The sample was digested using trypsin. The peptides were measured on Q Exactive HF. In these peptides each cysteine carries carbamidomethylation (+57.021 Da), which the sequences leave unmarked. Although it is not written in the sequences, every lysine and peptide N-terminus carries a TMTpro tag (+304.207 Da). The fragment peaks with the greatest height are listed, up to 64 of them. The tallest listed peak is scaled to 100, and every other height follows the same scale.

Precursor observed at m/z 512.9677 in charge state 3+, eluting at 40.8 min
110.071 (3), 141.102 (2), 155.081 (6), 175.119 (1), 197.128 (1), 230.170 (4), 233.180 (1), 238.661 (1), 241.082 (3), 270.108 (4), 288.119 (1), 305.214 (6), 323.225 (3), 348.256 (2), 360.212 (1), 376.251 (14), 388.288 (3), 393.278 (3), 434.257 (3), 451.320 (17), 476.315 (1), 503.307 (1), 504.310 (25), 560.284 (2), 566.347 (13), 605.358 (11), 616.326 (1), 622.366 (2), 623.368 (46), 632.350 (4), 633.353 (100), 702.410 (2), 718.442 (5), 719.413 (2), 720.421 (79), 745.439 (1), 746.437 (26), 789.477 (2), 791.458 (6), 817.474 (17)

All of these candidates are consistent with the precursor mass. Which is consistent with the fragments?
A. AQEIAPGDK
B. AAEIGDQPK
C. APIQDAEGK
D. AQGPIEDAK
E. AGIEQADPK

A - AQEIAPGDK. The matched b and y ions number 10 for A, 4 for B, 2 for C, 3 for D and 2 for E.

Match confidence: 99%
Peak annotations:
633.353	b3
720.421	y4
623.368	y3
746.437	b4
504.310	b2
451.320	y1
817.474	b5
376.251	b1
566.347	y2
605.358	a3
791.458	y5
305.214	cleaved tag
155.081	int. PG
718.442	a4
270.108	int. PGD
702.410	y4-H2O
789.477	a5
348.256	a1
476.315	a2
616.326	b3-NH3